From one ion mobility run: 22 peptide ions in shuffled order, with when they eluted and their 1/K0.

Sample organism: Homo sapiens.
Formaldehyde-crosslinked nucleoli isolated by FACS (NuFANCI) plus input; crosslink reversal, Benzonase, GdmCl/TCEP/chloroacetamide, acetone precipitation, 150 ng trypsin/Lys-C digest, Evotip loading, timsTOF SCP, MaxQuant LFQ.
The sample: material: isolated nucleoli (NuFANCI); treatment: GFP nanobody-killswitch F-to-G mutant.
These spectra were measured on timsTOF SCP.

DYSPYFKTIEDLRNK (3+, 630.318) RT 39.4 min; 1/K0 = 0.866
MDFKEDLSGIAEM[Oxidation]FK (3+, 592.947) RT 47.3 min; 1/K0 = 0.873
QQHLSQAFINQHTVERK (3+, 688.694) RT 19.3 min; 1/K0 = 0.934
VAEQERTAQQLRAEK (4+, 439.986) RT 12.8 min; 1/K0 = 0.746
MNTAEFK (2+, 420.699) RT 18.7 min; 1/K0 = 0.778
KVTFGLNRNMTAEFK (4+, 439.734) RT 32.7 min; 1/K0 = 0.775
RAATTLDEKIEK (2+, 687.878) RT 14.3 min; 1/K0 = 0.991
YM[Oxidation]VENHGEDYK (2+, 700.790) RT 12.8 min; 1/K0 = 0.981
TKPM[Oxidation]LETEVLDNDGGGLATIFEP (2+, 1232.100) RT 54.2 min; 1/K0 = 1.341
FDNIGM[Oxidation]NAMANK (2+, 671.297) RT 21.9 min; 1/K0 = 0.945
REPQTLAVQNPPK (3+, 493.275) RT 17.6 min; 1/K0 = 0.784
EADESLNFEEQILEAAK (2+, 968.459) RT 49.4 min; 1/K0 = 1.136
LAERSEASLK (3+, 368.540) RT 12.5 min; 1/K0 = 0.722
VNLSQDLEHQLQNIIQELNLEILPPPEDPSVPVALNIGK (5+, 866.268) RT 64.4 min; 1/K0 = 1.114
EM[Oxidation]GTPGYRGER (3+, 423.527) RT 11.3 min; 1/K0 = 0.778
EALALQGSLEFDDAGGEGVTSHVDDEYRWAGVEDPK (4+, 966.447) RT 45.4 min; 1/K0 = 1.094
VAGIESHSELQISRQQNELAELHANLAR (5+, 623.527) RT 36.7 min; 1/K0 = 0.892
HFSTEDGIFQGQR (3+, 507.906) RT 26.3 min; 1/K0 = 0.819
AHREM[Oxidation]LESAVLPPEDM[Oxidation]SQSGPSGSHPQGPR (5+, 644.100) RT 22.6 min; 1/K0 = 0.902
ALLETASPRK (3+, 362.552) RT 22.7 min; 1/K0 = 0.702
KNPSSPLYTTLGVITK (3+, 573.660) RT 40.9 min; 1/K0 = 0.879
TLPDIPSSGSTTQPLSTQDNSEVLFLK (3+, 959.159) RT 48.8 min; 1/K0 = 1.046